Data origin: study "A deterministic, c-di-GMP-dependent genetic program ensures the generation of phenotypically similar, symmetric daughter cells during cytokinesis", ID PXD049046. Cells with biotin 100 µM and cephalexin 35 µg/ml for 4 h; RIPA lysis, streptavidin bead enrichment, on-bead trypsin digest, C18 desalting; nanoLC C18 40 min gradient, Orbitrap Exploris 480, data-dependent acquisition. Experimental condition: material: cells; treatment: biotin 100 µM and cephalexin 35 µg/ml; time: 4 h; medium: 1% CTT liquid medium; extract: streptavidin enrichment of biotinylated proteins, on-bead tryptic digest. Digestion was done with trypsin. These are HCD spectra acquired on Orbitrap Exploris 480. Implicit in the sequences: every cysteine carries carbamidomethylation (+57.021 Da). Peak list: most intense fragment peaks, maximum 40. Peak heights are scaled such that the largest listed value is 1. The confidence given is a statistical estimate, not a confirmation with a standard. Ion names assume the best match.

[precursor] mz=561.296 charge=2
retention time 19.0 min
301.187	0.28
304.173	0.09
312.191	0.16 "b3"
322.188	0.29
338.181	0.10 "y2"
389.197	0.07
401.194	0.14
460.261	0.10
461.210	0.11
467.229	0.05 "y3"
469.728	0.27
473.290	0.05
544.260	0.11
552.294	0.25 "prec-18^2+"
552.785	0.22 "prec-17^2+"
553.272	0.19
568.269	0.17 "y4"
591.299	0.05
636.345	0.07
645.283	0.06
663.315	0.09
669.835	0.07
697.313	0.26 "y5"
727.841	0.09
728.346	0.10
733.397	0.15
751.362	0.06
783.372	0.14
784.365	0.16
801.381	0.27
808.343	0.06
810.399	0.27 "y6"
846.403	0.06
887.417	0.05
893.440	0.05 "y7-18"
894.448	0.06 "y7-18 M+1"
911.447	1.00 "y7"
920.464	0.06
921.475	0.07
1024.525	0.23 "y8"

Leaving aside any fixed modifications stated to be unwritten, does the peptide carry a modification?
No, there is none to report.

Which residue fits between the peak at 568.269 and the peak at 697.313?
Observed difference: 129.044. Matching residue: glutamate (E). Residue mass: 129.043.

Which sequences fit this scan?
  PLTLETEYR (99%)

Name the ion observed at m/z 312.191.
At m/z 312.191: b3, corresponding to the first 3 residues (PLT), charge 1+.

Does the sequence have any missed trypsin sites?
Missed cleavages: none.

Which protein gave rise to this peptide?
Uncharacterized protein (BHS09_04940, A0AAE6KQS8), residues 85 to 93 (not unique: other genes encoding it, 1).